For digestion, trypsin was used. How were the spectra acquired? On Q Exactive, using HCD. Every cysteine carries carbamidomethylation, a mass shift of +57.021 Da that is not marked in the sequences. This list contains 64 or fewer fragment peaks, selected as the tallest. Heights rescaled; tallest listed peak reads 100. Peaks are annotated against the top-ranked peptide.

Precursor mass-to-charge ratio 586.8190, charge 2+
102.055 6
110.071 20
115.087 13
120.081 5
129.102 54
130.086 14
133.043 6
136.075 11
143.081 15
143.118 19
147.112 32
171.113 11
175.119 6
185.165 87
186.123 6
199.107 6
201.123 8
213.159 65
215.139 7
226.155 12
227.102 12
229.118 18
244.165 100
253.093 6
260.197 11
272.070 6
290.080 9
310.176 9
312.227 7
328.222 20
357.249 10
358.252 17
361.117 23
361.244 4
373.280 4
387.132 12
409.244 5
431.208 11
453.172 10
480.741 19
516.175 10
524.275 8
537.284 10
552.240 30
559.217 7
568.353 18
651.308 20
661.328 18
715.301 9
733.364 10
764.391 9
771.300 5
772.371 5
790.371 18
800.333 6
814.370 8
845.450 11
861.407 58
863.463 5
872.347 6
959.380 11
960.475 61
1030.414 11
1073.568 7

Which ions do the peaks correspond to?
* 147.112 = y1
* 310.176 = y2
* 409.244 = y3
* 524.275 = y4
* 661.328 = y5
* 790.371 = y6
* 861.407 = y7
* 431.208 = y7^2+
* 960.475 = y8
* 480.741 = y8^2+
* 1073.568 = y9
* 537.284 = y9^2+
* 213.159 = b2
* 312.227 = b3
* 764.391 = b7
* 863.463 = b8
* 129.102 = y1-H2O
* 130.086 = y1-NH3
* 845.450 = b8-H2O
* 185.165 = a2
* 143.118 = int. VA-CO
* 171.113 = int. VA
* 253.093 = int. HD
* 453.172 = int. AQ(+0.98)HD
* 110.071 = imm H
* 136.075 = imm Y

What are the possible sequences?
* VLVAQ(+0.98)HDVYK | 99%

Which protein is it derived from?
Electron transfer flavoprotein subunit alpha, mitochondrial (ETFA, P13804), residues 76 to 85.